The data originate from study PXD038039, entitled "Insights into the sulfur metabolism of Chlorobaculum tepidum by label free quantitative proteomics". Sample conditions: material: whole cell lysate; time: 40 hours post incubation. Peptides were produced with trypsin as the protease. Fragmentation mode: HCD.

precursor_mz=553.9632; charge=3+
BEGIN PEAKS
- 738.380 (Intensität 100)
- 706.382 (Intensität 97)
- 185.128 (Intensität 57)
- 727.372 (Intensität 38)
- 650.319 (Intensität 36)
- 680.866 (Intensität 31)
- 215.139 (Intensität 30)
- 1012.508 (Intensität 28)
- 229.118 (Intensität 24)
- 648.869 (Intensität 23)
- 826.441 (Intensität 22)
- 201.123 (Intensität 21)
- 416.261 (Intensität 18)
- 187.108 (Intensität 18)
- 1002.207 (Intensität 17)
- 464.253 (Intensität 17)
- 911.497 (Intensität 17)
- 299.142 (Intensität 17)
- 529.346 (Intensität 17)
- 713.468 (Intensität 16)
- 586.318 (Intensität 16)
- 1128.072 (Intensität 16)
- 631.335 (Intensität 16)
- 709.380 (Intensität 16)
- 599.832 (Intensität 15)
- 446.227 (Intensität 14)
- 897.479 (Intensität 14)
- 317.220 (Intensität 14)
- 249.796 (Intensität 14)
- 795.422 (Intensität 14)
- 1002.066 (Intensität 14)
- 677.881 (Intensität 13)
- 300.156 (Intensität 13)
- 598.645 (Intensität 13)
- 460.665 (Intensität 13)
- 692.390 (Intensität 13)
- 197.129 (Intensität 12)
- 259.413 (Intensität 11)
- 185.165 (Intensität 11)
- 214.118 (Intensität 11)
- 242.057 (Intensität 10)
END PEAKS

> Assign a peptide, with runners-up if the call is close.
1. ALDVLRNEVADM[Oxidation]AVK (confidence 0.99)

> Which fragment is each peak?
y13++	738.380
y13-CH4SO++	706.382
b2	185.128
y6	650.319
y12++	680.866
y12-CH4SO++	648.869
y4	464.253
b8	911.497
y6-CH4SO	586.318
y11++	631.335
y3	317.220
b3	300.156